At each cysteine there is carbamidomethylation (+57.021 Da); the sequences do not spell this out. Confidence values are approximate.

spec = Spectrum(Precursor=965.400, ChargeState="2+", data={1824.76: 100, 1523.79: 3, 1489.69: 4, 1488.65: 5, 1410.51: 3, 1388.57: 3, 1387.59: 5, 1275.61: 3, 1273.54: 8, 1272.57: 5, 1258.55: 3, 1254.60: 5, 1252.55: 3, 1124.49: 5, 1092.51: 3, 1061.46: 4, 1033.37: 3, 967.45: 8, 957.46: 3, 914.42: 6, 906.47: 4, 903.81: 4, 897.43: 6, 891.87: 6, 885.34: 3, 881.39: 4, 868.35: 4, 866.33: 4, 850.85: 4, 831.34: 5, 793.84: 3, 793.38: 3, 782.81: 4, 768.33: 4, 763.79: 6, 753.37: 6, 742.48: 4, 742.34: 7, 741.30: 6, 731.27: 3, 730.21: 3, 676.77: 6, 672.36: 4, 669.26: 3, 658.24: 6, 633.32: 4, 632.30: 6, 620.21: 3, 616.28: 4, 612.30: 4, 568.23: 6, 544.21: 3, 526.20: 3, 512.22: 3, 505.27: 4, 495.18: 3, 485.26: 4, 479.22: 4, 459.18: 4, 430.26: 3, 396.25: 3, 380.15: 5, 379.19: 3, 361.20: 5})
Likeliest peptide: YDYTDPDYEYTDLEK (90%)
PTMs: none
Elemental formula: C87H116N16O34
Matched intensity: 8%
Backbone bonds with an ion: 4 of 14
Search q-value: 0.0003
Protein match: Cilia and flagella-associated protein 47 (Cfap47, A0A0G2JEB6)
Position in protein: 597-611
Precursor neutral mass: 1928.785 Da
Residues the ladder does not order: Y1-Y3, P6-Y8, E9-K15
Peak annotations: 658.24 is b5, 897.43 is y7, 1033.37 is b8, 1272.57 is y10, 1387.59 is y11, 1488.65 is y12

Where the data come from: Taxon: Mus musculus. Recorded for this sample: material: sperm from caudal epididymis; time: 8 weeks old; multiplexed genotypes: Tmem232 knockout and wild type. Proteins were proteolysed with trypsin. Measured on timsTOF Pro. Where isotope peaks gave a fragment's charge, it was converted to its singly charged m/z.